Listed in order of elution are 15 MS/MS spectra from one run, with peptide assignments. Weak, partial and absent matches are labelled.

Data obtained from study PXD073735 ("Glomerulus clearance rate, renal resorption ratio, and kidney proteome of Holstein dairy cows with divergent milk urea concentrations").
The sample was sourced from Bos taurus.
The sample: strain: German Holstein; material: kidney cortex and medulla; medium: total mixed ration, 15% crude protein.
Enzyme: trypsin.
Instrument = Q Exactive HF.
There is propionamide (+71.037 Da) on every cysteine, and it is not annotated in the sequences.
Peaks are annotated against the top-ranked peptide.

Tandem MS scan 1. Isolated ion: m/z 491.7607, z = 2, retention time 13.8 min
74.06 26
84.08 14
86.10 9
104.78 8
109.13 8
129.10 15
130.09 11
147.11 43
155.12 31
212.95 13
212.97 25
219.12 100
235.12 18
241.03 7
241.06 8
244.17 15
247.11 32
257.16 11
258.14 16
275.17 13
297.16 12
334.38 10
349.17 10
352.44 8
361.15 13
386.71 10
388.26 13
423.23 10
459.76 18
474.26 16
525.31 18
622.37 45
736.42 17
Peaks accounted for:
147.11: y1 +K
275.17: y2 +Q
388.26: y3 +I
525.31: y4 +H
622.37: y5 +P
736.42: y6 +N
247.11: b2 +M(ox)V
361.15: b3 +N
129.10: y1-H2O
130.09: y1-NH3
257.16: y2-H2O
258.14: y2-NH3
297.16: b3-CH4SO
219.12: a2
459.76: precursor-CH4SO 2+
235.12: internal-PH
84.08: imm. K-NH3
86.10: imm. L/I
Best hit: M(ox)VNPHIQK
Certainty: very high
Elemental formula: C42H71N13O12S; Error: +0.3 ppm; Protein: CDGSH iron-sulfur domain-containing protein 1 (CISD1, Q3ZBU2)

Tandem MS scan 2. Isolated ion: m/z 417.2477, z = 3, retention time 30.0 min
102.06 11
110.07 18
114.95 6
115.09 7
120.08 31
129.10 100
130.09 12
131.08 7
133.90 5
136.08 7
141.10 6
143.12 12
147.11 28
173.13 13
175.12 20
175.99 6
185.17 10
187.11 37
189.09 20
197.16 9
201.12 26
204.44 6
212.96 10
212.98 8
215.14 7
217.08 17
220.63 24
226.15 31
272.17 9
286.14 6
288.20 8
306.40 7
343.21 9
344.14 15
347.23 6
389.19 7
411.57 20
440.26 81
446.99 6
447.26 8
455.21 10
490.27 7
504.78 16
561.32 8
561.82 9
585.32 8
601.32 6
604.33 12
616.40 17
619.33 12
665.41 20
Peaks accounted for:
175.12: y1 +R
272.17: y2 +P
343.21: y3 +A
440.26: y4 +P
220.63: y4 2+
665.41: y6 +PK
447.26: y8 2+ +DL
504.78: y9 2+ +N(deam)
561.32: y10 2+ +I
585.32: b5
455.21: b4-NH3
411.57: precursor-NH3 3+
344.14: internal-IN(deam)D
561.82: y10 2+ isotope
Best hit: KIN(deam)DLPKPAPR
Certainty: very high
Elemental formula: C56H96N16O16; Error: +1.8 ppm; Protein: DAB adaptor protein 2 (DAB2, F1N371)

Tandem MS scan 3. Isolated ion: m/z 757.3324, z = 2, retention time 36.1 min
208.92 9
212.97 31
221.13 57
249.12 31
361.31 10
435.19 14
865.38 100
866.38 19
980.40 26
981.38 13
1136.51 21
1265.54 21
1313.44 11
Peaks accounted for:
865.38: y7
980.40: y8 +D
1136.51: y10 +GV
1265.54: y11 +E
249.12: b2 +TF
435.19: b4 +EG
221.13: a2
Best hit: TFEGVDPQNTSM(diox)R
Certainty: very low

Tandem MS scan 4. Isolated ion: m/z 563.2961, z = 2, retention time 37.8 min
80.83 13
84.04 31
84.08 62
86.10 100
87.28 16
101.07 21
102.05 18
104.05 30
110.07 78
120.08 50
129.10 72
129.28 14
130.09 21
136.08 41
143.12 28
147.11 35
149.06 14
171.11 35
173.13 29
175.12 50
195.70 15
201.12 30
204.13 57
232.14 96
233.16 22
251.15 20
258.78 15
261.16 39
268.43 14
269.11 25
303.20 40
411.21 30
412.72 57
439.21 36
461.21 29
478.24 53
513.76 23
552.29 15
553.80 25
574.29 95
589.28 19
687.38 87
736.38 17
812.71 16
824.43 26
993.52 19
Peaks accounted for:
175.12: y1 +R
232.14: y2 +G
461.21: y4 +NN(deam)
574.29: y5 +L
687.38: y6 +I
824.43: y7 +H
412.72: y7 2+
478.24: y8 2+ +M
513.76: y9 2+ +A
171.11: b2 +VA
439.21: b4 +MH
552.29: b5 +I
143.12: a2
411.21: a4
251.15: internal-HI
269.11: internal-MH
86.10: imm. L/I
104.05: imm. M
110.07: imm. H
Best hit: VAMHILNN(deam)GR
Certainty: very high
Elemental formula: C47H80N16O14S; Error: +1.4 ppm; Protein: Very long-chain specific acyl-CoA dehydrogenase, mitochondrial (ACADVL, P48818)

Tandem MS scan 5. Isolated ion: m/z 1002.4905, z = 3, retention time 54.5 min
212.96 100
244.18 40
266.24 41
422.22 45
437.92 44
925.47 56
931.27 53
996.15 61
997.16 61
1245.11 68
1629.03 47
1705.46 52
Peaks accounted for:
1245.11: y24 2+
925.47: b10
Best hit: MPTSPLVAGAGQQDQSGASRHHSLKGDNR with an M+3 precursor
Certainty: very low
Close rivals: MPTSPLVAGAGQQDQSGASRHHSLKGDN(deam)R with an M+2 precursor, very low

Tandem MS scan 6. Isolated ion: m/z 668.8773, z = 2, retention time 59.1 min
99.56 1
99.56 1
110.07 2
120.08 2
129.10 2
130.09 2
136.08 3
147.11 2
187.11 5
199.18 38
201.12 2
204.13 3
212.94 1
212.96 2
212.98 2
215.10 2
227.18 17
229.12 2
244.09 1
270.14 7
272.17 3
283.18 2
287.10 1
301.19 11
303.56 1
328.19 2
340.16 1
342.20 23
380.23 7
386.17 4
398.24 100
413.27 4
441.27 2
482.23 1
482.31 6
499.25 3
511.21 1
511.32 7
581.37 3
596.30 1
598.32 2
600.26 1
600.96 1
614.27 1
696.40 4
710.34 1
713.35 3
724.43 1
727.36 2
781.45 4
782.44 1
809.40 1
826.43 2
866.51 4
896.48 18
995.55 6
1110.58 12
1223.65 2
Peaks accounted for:
147.11: y1 +K
204.13: y2 +G
301.19: y3 +P
398.24: y4 +P
511.32: y5 +L
724.43: y7 +NV
781.45: y8 +G
896.48: y9 +N(deam)
995.55: y10 +V
1110.58: y11 +D
1223.65: y12 +L
227.18: b2 +IL
342.20: b3 +D
441.27: b4 +V
727.36: b7 +N(deam)GN
826.43: b8 +V
129.10: y1-H2O
130.09: y1-NH3
187.11: y2-NH3
283.18: y3-H2O
380.23: y4-H2O
710.34: b7-NH3
809.40: b8-NH3
199.18: a2
413.27: a4
201.12: internal-LD-CO
215.10: internal-DV
229.12: internal-LD
287.10: internal-N(deam)GN
386.17: internal-VN(deam)GN
Best hit: ILDVN(deam)GNVLPPGK
Certainty: high
Elemental formula: C60H101N15O19; Error: +0.2 ppm; Protein: medium-chain acyl-CoA ligase (ACSM3, F1MES1)

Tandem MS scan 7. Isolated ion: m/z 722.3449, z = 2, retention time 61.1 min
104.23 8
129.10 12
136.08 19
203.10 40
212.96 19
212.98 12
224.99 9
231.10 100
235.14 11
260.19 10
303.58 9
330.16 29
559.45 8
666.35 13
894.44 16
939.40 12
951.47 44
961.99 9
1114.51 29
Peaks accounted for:
260.19: y2 +LK
666.35: y5 +QN(deam)Y
894.44: y7 +PM
951.47: y8 +G
1114.51: y9 +Y
231.10: b2 +TE
330.16: b3 +V
129.10: y1-H2O
203.10: a2
136.08: imm. Y
Best hit: TEVYGPMQN(deam)YLK
Certainty: low
Close rivals: TEVYGPMQ(deam)NYLK, very low
Protein: Aminopeptidase N (ANPEP, P79098)

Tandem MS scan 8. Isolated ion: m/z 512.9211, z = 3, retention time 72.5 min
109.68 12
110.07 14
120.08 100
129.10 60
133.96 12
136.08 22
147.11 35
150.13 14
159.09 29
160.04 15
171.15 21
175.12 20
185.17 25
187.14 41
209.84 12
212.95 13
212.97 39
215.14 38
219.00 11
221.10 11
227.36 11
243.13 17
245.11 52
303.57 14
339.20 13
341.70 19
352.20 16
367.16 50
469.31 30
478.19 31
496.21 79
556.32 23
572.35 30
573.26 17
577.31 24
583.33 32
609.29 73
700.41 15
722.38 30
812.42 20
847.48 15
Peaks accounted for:
147.11: y1 +K
367.16: y3 +GM(diox)
496.21: y4 +E
609.29: y5 +I
722.38: y6 +I
215.14: b2 +TL
129.10: y1-H2O
478.19: y4-H2O
187.14: a2
Best hit: TLNDELEIIEGM(diox)K
Certainty: high
Elemental formula: C64H109N15O26S; Error: +1.7 ppm; Protein: 60 kDa heat shock protein, mitochondrial (HSPD1, P31081)

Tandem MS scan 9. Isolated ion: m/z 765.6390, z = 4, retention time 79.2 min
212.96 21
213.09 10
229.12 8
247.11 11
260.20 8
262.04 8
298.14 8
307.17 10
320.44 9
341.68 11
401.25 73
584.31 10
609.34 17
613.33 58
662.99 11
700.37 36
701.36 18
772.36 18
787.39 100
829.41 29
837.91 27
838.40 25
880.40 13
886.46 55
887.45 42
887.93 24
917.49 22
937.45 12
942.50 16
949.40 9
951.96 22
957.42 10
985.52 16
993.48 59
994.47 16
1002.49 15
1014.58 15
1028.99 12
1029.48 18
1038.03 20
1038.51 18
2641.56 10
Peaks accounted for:
401.25: y3 +P(ox)IR
613.33: y5 +PD
307.17: y5 2+
700.37: y6 +S
787.39: y7 +S
886.46: y8 +V
985.52: y9 +V
837.91: b16 2+
887.45: b17 2+ +V
951.96: b18 2+ +E
1002.49: b19 2+ +T
1038.03: b20 2+ +A
341.68: y6-H2O 2+
880.40: b9-NH3
993.48: b10-NH3
829.41: b16-NH3 2+
1028.99: b20-H2O 2+
1029.48: b20-NH3 2+
213.09: internal-PD
Best hit: IGPSEVENALMEHPAVVETAVVSSPDP(ox)IR
Certainty: low

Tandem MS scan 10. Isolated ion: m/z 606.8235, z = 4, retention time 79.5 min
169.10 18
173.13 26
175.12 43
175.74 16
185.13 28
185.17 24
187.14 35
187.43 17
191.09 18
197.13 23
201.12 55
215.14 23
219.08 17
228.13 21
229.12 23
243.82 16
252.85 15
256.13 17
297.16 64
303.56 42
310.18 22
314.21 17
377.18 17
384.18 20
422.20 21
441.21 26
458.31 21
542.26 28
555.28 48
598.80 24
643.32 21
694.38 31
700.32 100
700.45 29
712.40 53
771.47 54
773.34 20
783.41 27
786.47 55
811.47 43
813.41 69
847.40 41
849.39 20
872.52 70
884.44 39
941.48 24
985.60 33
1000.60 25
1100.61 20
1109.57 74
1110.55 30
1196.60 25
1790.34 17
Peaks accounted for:
310.18: y2 +YK
441.21: y3 +M
542.26: y4 +T
643.32: y5 +T
700.32: y6 +G
813.41: y7 +L
941.48: y8 +Q
1109.57: y10 +PA
555.28: y10 2+
1196.60: y11 +S
598.80: y11 2+
185.13: b2 +IA
712.40: b8
811.47: b9 +V
694.38: b8-H2O
228.13: internal-AGV
256.13: internal-SPA
297.16: internal-PAQ
Best hit: IAALQSAGVVVSMSPAQLGTTMYK with an M+1 precursor
Certainty: very high
Elemental formula: C106H179N27O33S2; Protein: Succinate--CoA ligase [ADP/GDP-forming] subunit alpha, mitochondrial (SUCLG1, Q58DR8)

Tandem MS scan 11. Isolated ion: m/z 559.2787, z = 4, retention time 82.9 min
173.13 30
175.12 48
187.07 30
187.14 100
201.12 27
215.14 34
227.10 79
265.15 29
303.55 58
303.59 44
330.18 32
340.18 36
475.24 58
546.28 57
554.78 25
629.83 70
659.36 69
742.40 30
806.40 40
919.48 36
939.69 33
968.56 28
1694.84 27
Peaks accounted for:
175.12: y1 +R
475.24: y3 +NW
546.28: y4 +A
659.36: y5 +L
330.18: y5 2+
806.40: y6 +M(ox)
919.48: y7 +L
629.83: y10 2+ +PEL
215.14: b2 +TL
742.40: y6-CH4SO
968.56: y8-CH4SO
187.14: a2
554.78: precursor-H2O 4+
187.07: internal-EG
227.10: internal-EP
340.18: internal-PEL
Best hit: TLNFNAEGEPELLM(ox)LANWR
Certainty: high
Elemental formula: C99H152N26O31S; Error: +0.9 ppm; Protein: Carbonic anhydrase 2 (CA2, P00921)

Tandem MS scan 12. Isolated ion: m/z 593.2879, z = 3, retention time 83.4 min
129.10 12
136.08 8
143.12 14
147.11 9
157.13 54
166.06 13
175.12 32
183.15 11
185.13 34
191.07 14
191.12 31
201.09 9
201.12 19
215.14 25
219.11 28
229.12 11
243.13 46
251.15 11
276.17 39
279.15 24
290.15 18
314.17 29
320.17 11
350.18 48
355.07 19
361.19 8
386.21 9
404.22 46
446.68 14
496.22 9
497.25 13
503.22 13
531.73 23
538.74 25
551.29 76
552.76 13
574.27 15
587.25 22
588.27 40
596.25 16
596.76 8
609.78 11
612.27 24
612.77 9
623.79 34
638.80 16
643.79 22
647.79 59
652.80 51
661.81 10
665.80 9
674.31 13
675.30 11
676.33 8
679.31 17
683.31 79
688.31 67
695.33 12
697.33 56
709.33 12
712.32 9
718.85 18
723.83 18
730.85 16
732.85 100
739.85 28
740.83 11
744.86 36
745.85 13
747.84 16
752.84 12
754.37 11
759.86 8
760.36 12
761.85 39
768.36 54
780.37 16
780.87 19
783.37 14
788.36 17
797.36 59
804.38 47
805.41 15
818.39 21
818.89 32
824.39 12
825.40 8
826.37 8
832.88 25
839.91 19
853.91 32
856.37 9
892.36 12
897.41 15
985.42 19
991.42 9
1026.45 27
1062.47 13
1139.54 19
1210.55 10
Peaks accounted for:
175.12: y1 +R
661.81: y11 2+
832.88: y15 2+
229.12: b2 +ID
588.27: b11 2+
652.80: b12 2+ +E
688.31: b13 2+ +A
744.86: b14 2+ +I
643.79: b12-H2O 2+
679.31: b13-H2O 2+
201.12: a2
Best hit: IDGGITGNM(diox)RQEAIDR
Certainty: moderate

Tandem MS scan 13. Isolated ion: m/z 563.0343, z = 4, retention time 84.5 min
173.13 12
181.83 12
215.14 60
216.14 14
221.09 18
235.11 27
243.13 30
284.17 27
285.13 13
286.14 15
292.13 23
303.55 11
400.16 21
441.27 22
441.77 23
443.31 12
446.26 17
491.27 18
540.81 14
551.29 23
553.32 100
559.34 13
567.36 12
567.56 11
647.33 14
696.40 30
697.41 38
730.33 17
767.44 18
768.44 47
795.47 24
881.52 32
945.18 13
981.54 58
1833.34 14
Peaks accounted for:
284.17: y2 +HK
567.36: y5 +ALV
696.40: y6 +E
795.47: y7 +V
981.54: y9 +GE
491.27: y9 2+
540.81: y10 2+ +V
730.33: b7
286.14: internal-VGE
292.13: internal-GYA
697.41: y6 isotope
Best hit: VDLDTADFGYAVGEVEALVHK with an M+1 precursor
Certainty: high
Elemental formula: C101H154N24O34; Protein: Thiamine-triphosphatase (THTPA, Q8MKF1)

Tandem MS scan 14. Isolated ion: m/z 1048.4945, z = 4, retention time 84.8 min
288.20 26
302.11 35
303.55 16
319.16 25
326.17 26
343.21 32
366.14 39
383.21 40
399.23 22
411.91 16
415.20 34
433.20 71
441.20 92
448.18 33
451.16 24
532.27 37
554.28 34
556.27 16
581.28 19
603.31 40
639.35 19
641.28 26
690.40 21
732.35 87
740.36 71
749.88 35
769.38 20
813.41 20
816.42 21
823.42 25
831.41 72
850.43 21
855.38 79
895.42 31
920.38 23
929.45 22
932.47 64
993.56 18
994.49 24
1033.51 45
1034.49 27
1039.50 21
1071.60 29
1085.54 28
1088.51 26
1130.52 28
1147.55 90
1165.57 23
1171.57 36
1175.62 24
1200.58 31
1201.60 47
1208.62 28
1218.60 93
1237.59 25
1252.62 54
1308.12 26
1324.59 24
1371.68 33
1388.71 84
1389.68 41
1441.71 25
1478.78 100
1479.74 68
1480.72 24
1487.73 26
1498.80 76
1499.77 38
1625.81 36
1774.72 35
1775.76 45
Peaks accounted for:
319.16: y3 +DGK
433.20: y4 +N
532.27: y5 +V
603.31: y6 +A
732.35: y7 +E
831.41: y8 +V
932.47: y9 +T
1033.51: y10 +T
1147.55: y11 +N
1218.60: y12 +A
1388.71: y14 +GI
1208.62: y24 2+
302.11: b2 +WD
415.20: b3 +L
740.36: b6 +PEV
855.38: b7 +D
1774.72: b15
813.41: y8-H2O
1130.52: y11-NH3
1200.58: y12-H2O
1371.68: y14-NH3
1308.12: y26-NH3 2+
326.17: internal-DLP
383.21: internal-PWV
399.23: internal-VEAV
441.20: internal-PEVD
Best hit: WDLPEVDPETM(ox)QTSEPWVFAGGDVVGIANTTVEAVNDGK with an M+1 precursor
Certainty: moderate

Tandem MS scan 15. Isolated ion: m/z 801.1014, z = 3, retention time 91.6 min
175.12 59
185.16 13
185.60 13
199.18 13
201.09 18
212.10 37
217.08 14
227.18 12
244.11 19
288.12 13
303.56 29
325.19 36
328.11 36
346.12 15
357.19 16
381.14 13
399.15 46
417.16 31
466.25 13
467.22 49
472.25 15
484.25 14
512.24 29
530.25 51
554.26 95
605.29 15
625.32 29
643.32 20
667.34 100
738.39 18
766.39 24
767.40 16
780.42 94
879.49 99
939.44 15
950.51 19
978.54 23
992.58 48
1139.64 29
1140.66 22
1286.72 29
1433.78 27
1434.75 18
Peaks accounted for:
175.12: y1 +R
467.22: y3 +YE
554.26: y4 +S
667.34: y5 +L
780.42: y6 +L
879.49: y7 +V
992.58: y8 +L
1139.64: y9 +F
1286.72: y10 +F
1433.78: y11 +F
217.08: b2 +ES
346.12: b3 +E
417.16: b4 +A
530.25: b5 +I
643.32: b6 +I
328.11: b3-H2O
399.15: b4-H2O
512.24: b5-H2O
625.32: b6-H2O
199.18: internal-II-CO
201.09: internal-EA
212.10: internal-PN
227.18: internal-II
288.12: internal-SEA
325.19: internal-IPN
472.25: internal-PNIF
766.39: internal-PNIFFF
Best hit: ESEAIIPNIFFFLVLLSYER with an M+1 precursor
Certainty: very high
Elemental formula: C116H174N24O31; Protein: Huntingtin (HTT, E1B8E7)